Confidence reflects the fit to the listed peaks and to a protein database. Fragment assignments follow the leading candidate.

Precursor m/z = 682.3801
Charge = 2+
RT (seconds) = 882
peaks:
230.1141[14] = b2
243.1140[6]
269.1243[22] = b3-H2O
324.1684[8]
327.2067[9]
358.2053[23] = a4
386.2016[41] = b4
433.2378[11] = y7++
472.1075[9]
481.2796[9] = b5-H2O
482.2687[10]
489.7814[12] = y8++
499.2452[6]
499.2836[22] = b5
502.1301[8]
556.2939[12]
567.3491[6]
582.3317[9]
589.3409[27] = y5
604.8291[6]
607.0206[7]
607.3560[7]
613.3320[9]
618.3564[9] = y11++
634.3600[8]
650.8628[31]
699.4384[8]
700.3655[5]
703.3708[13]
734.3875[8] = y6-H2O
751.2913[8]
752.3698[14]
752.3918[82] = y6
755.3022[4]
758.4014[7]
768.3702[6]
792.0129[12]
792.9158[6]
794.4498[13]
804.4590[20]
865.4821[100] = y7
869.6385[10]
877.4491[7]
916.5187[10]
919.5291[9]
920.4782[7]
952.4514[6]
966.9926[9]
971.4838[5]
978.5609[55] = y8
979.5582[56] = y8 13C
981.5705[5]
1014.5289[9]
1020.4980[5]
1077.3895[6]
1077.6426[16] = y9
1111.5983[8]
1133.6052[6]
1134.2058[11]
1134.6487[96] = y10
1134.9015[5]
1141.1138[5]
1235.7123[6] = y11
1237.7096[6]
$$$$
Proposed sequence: [Carbamidomethyl]-ATGVLLYDLVSR, 80%

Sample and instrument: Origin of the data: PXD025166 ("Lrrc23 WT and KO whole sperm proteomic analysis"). Sample species: Mus musculus. Digestion protease: trypsin. Source instrument: timsTOF Pro.